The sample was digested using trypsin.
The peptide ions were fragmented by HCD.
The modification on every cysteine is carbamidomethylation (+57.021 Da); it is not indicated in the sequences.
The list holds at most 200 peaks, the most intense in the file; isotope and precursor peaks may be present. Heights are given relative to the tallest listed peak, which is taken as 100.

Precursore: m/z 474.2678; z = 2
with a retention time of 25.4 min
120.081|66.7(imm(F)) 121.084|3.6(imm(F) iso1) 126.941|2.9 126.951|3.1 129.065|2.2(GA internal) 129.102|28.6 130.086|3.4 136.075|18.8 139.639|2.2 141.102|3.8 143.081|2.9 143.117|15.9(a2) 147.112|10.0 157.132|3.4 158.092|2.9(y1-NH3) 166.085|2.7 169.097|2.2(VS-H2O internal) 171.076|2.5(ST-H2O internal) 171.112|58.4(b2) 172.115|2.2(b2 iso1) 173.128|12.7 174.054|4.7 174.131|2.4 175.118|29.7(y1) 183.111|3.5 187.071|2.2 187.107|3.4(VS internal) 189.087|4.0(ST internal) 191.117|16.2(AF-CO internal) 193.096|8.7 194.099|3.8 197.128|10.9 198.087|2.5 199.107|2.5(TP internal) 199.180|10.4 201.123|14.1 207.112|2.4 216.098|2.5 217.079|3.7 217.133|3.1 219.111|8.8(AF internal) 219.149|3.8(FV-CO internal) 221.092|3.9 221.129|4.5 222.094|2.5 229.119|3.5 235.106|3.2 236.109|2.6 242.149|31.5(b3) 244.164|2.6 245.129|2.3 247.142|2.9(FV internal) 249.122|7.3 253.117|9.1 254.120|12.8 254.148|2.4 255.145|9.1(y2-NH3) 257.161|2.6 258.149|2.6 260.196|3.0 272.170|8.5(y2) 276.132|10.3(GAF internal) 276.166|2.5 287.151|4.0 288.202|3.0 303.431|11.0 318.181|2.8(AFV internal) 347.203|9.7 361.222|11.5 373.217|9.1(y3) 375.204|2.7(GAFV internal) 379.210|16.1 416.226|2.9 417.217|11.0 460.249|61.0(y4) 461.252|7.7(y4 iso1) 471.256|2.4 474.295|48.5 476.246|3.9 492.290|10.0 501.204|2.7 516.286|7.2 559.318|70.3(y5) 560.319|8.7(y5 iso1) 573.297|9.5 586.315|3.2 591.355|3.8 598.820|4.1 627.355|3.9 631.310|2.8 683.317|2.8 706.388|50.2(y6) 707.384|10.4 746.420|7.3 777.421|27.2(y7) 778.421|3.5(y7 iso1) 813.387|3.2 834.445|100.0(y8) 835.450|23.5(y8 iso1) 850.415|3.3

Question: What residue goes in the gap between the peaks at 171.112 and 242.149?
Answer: They sit 71.037 apart, and that matches alanine (A) (residue mass 71.037).

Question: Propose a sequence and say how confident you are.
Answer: IGAFVSTPR 0.99

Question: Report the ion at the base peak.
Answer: m/z 834.445, ion y8, the last 8 residues (GAFVSTPR), charge 1+.